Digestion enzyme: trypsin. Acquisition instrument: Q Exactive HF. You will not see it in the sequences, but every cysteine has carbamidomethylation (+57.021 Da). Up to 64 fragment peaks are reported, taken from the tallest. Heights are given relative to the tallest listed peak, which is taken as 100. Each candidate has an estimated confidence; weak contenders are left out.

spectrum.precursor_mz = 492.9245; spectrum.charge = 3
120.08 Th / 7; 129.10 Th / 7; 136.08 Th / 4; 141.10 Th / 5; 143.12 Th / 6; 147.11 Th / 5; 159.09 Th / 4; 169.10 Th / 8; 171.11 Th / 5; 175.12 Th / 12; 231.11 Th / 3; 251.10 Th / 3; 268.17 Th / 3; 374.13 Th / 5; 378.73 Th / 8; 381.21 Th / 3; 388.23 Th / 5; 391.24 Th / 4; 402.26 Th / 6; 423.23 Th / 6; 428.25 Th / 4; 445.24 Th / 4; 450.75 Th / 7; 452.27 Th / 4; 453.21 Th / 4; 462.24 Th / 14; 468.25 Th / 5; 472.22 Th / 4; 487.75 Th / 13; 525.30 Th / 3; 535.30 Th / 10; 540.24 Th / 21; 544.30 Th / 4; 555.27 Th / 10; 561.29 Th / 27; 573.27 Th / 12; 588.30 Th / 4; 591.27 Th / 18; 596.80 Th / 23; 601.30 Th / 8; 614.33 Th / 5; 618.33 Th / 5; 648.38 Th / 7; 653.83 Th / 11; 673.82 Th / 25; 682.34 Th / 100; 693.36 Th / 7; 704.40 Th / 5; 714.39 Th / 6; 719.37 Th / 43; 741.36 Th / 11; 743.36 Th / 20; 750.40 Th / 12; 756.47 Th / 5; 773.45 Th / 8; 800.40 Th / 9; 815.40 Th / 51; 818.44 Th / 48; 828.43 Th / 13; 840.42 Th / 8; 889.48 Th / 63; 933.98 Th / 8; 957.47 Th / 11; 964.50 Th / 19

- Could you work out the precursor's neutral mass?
  1475.752 Da, obtained as 3 × (m/z − 1.00728).

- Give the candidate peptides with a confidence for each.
  IGNAFENLTDARR
Conf.: almost certain
Also possible: none

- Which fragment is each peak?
  120.08,F immonium
143.12,a2
171.11,b2
175.12,y1
402.26,y3
423.23,y7^2
487.75,y8^2
561.29,y9^2
596.80,y10^2
601.30,y5-NH3
618.33,y5
653.83,y11^2
673.82,y12-NH3^2
682.34,y12^2
714.39,y6-NH3
828.43,y7-NH3
957.47,y8-NH3

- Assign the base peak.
  m/z 682.34 represents y12^2, namely the last 12 residues (GNAFENLTDARR), charge 2+.

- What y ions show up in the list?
  y1, y3, y5, y7, y8, y9, y10, y11 and y12.

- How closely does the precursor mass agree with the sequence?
  With a calculated m/z of 492.9233, the error comes to +2.4 ppm.